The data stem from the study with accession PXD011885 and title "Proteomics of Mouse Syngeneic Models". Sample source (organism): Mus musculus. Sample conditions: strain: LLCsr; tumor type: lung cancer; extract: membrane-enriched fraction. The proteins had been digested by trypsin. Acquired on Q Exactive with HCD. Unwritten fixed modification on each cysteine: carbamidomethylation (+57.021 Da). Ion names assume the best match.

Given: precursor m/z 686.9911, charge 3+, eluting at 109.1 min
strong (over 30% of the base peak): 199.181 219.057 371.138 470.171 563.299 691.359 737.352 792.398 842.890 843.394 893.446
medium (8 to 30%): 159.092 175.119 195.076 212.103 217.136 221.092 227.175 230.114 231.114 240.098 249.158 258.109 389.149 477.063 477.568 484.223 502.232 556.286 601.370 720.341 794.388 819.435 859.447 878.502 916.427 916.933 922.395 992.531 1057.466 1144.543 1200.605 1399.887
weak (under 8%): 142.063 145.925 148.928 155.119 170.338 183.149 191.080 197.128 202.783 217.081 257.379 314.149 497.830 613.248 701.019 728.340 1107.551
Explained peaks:
175.119,y1
563.299,y5
691.359,y6
792.398,y7
893.446,y8
992.531,y9
1107.551,y10
258.109,b2
389.149,b3
502.232,b4
240.098,b2-H2O
371.138,b3-H2O
484.223,b4-H2O
230.114,a2
159.092,W immonium
Proposed peptide: EQMIYWTDVTTQGSMIR, probability 99%
Elemental formula: C89H139N23O29S2 | Share of listed intensity explained: 37% | Backbone bonds with an ion: 10 of 16 | Observed mass: 2057.951 Da | Residues the ladder does not order: E1-Q2, Y5-T7, G13-I16